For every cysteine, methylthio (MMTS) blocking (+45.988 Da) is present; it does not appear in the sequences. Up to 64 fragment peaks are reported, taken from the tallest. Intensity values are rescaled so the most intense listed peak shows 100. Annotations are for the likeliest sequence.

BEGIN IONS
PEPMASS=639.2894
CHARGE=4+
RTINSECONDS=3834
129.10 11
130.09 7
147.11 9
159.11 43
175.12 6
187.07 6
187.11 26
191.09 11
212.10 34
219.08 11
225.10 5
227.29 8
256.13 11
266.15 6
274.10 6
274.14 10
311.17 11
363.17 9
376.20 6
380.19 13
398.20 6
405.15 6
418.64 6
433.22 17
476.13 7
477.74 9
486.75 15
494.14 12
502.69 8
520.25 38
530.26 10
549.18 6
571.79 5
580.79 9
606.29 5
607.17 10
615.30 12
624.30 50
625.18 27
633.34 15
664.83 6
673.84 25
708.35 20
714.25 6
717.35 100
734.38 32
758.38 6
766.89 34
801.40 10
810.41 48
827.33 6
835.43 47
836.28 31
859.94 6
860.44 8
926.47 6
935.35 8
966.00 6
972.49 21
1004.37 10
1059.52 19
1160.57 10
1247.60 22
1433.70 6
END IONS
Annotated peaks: 175.12 -> y1, 376.20 -> y4, 433.22 -> y5, 520.25 -> y6, 633.34 -> y7, 734.38 -> y8, 835.43 -> y9, 972.49 -> y10, 486.75 -> y10++, 1059.52 -> y11, 530.26 -> y11++, 1160.57 -> y12, 580.79 -> y12++, 1247.60 -> y13, 624.30 -> y13++, 673.84 -> y14++, 1433.70 -> y15, 717.35 -> y15++, 766.89 -> y16++, 810.41 -> y17++, 859.94 -> y18++, 219.08 -> b2, 405.15 -> b4, 625.18 -> b6, 836.28 -> b8, 935.35 -> b9, 477.74 -> y10-H2O++, 571.79 -> y12-H2O++, 615.30 -> y13-H2O++, 664.83 -> y14-H2O++, 708.35 -> y15-H2O++, 801.40 -> y17-H2O++, 607.17 -> b6-H2O, 1004.37 -> b10-H2O, 191.09 -> a2, 159.11 -> VS-CO internal, 187.07 -> GE internal, 187.11 -> VS internal, 212.10 -> PN internal, 225.10 -> SH internal, 256.13 -> SVS-H2O internal, 274.10 -> SGE internal, 274.14 -> SVS internal, 311.17 -> PNV internal, 398.20 -> PNVS internal, 860.44 -> y18++ 13C
Suggested sequence: MSGECAPNVSVSVSTSHTTISGGGSR [firm]
Molecular formula: C100H168N32O40S3
Calculated mass: 2553.1258 Da
Precursor mass error: +1.1 ppm
Matched intensity: 86%
Backbone bonds with an ion: 19 of 25
Species: Homo sapiens
Precursor neutral mass: 2553.128 Da

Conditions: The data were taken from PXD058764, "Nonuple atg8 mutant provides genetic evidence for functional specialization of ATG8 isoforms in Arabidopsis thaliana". organism=Arabidopsis thaliana. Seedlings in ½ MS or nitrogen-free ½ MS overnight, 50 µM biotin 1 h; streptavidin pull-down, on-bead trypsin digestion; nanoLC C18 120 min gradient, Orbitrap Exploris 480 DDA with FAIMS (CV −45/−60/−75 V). Recorded for this sample: strain: Col-0; material: seedlings, 7-day-old; extract: streptavidin pull-down of biotinylated proteins, on-bead trypsin digest. The proteins underwent trypsin digestion. Data were collected with HCD fragmentation on Orbitrap Exploris 480.